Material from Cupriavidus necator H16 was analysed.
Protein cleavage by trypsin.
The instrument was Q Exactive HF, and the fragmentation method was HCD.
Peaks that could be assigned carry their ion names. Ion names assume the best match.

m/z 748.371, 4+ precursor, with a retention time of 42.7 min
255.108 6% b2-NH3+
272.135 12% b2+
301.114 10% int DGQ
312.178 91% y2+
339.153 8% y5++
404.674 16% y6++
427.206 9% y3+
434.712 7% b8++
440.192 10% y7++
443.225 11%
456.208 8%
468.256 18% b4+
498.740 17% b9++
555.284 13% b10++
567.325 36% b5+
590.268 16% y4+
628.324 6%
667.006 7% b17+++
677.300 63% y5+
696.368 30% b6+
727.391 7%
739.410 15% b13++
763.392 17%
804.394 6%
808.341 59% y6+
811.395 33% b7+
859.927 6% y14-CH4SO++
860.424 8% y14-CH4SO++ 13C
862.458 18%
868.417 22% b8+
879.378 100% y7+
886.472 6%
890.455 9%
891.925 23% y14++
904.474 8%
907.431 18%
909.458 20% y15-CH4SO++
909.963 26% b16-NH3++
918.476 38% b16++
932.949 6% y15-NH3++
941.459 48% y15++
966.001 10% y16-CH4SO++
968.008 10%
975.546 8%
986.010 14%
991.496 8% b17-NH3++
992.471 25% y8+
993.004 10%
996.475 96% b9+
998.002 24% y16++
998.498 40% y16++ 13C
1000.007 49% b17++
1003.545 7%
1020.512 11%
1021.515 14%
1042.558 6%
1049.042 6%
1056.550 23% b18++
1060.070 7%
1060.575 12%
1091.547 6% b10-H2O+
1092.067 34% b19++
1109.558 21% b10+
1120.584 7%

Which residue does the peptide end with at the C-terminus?
Arginine (R)

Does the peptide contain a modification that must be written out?
Yes, as follows: oxidation on M15.

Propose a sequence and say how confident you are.
* DRPVVEDGQIVIRPM[Oxidation]NYLAMSYDHR: 0.99

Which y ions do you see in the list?
y2, y3, y4, y5, y6, y7, y8, y14, y15 and y16.

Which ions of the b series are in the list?
b2, b4, b5, b6, b7, b8, b9, b10, b13, b16, b17, b18 and b19.